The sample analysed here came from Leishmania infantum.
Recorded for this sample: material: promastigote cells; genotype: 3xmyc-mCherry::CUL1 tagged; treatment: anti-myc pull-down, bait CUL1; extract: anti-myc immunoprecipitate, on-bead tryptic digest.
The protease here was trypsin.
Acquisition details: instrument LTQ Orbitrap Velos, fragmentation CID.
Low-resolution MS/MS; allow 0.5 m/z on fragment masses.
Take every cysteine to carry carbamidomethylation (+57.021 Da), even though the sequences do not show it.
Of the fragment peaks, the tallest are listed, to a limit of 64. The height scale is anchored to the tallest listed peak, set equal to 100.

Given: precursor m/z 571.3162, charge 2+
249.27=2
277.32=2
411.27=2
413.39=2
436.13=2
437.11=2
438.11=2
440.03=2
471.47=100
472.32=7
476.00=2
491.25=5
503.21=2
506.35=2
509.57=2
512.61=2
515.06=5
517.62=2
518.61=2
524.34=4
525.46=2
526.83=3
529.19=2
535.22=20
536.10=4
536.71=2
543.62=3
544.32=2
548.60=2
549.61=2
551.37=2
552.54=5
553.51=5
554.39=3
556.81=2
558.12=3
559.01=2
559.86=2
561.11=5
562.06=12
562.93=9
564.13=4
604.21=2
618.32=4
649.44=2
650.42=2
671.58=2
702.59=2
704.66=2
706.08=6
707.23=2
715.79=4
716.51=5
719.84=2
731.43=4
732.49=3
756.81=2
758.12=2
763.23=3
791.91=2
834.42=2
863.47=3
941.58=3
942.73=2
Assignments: 618.32 [y(6)], 731.43 [y(7) +I], 941.58 [y(9) +PL], 471.47 [y(9)++], 411.27 [b(4)], 524.34 [b(5) +I], 562.06 [p-H2O++], 942.73 [y(9) isotope]
Best match: LSPLIDDAAAR
Probability: 0.98
Modifications: none
Chemical formula: C49H84N14O17
Monoisotopic mass: 1140.6139 Da
Explained intensity: 43%
Bond coverage: 3 of 10
Measured neutral mass: 1140.618 Da